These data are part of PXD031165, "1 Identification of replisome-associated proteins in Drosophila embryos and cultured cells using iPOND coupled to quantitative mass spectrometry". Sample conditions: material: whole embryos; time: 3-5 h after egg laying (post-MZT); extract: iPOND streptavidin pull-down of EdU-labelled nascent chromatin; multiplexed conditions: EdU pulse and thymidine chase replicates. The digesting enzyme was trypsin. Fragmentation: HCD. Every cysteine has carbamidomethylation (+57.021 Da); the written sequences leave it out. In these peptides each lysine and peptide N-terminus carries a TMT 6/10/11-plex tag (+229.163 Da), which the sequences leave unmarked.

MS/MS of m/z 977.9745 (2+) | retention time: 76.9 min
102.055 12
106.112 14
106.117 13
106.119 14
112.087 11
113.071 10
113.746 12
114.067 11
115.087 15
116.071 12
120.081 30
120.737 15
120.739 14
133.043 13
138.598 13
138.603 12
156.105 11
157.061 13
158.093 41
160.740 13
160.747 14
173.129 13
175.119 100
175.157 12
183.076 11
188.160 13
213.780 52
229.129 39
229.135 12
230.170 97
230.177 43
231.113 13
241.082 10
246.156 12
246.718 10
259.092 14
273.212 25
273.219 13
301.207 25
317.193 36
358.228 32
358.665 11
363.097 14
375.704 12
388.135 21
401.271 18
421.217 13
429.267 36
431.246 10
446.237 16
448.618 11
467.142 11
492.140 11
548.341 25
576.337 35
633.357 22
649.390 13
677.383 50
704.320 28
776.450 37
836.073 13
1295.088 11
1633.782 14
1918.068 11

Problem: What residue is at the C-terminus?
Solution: Arginine (R)

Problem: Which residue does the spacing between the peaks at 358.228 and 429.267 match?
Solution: The spacing comes out at 71.039. That corresponds to alanine (A), residue mass 71.037.

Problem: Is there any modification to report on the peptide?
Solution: None.

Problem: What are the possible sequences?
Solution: AGAFTVLCSDEEEAAR
How sure: 0.99

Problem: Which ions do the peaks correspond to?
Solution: 102.055 = imm. E, 112.087 = imm. R-NH3, 120.081 = imm. F, 133.043 = imm. C(cam), 158.093 = y1-NH3, 175.119 = y1, 229.129 = y2-NH3, 230.170 = cleaved tag, 241.082 = int. EE-H2O, 246.156 = y2, 259.092 = int. EE, 273.212 = a1, 301.207 = b1, 317.193 = y3, 358.228 = b2, 363.097 = int. CSD, 388.135 = int. EEE, 401.271 = a3, 429.267 = b3, 446.237 = y4, 492.140 = int. CSDE, 548.341 = a4, 576.337 = b4, 649.390 = a5, 677.383 = b5, 704.320 = y6, 776.450 = b6

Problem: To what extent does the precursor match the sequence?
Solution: With a calculated m/z of 977.9725, the error comes to +2.0 ppm.

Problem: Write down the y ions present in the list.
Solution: y1, y2, y3, y4 and y6.

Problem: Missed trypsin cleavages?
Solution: No missed cleavages.

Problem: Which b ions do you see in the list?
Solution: b1, b2, b3, b4, b5 and b6.